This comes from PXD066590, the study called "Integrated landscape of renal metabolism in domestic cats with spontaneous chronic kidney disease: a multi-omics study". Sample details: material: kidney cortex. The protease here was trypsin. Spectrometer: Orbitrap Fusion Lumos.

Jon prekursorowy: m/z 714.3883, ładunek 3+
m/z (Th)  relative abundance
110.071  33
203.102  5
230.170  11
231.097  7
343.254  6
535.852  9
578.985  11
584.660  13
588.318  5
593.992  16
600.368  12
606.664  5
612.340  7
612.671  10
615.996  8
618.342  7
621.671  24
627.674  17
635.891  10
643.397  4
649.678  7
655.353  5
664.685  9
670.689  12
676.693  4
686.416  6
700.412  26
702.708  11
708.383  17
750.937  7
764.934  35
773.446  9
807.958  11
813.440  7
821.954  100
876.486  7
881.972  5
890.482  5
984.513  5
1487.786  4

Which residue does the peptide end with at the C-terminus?
Leucine or isoleucine [L/I].

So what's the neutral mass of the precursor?
2140.143 Da, from (m/z − 1.00728) × 3.

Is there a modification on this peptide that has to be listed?
Yes. Present: a TMT 6/10/11-plex tag on the N-terminus and a TMT 6/10/11-plex tag on K5.

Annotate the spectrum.
b1+: 343.254
b5++: 535.852
b6++: 600.368
b7++: 635.891
b8++: 700.412
b9++: 764.934
b10++: 821.954
b11++: 890.482
b10-NH3++: 813.440
b11-NH3++: 881.972
precursor-H2O+++: 708.383
int. TE-CO: 203.102
int. TE: 231.097
imm H: 110.071
tag ion: 230.170

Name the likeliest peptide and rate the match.
(+229.16)-IQELK(+229.16)EAEENHTEL
Confidence in the match: 0.99

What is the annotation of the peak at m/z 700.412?
Ion b8++ is the peak at m/z 700.412: the first 8 residues (IQELKEAE), charge 2+.

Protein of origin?
Carboxylic ester hydrolase (CES2, A0ABI7W7D5), residues 563 to 576.

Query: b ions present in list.
b1, b5, b6, b7, b8, b9, b10 and b11.